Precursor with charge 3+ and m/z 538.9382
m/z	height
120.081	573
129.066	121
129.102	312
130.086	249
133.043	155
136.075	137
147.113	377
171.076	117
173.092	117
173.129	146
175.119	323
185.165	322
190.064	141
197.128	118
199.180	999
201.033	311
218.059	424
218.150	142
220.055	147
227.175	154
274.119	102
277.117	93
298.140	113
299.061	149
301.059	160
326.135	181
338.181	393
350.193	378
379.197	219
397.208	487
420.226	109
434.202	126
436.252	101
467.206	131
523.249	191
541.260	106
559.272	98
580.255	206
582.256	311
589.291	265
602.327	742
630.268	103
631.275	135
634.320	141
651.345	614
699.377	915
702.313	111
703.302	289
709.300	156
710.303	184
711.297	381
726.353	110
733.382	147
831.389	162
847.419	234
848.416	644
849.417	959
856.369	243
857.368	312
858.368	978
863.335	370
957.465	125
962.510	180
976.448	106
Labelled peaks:
175.119,y1
602.327,y5
699.377,y6
350.193,y6 2+
957.465,y8
559.272,b6
541.260,b6-H2O
173.092,a2
Likeliest peptide: EAVSTAVEEPPTTQR
Confidence: high
Modified residues: none
Molecular formula: C67H111N19O27
Calculated mass: 1613.7897 Da
Error: +1.9 ppm
Share of listed intensity explained: 16%
Cleavages seen: 5 of 14
Taxon: Mus musculus
Neutral mass: 1613.793 Da
Residues whose order the peaks leave open: E1-A6, P11-Q14

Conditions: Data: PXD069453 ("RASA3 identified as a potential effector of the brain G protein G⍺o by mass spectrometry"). Source species: Mus musculus. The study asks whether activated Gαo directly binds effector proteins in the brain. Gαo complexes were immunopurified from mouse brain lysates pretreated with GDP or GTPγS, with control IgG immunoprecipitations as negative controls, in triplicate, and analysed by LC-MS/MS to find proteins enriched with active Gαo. Sample conditions: material: whole brain lysate immunoprecipitate; treatment: control IgG IP; extract: gel plug in-gel tryptic digest. Proteolysis: trypsin. The measurements used Q Exactive Plus as the mass spectrometer and HCD for fragmentation.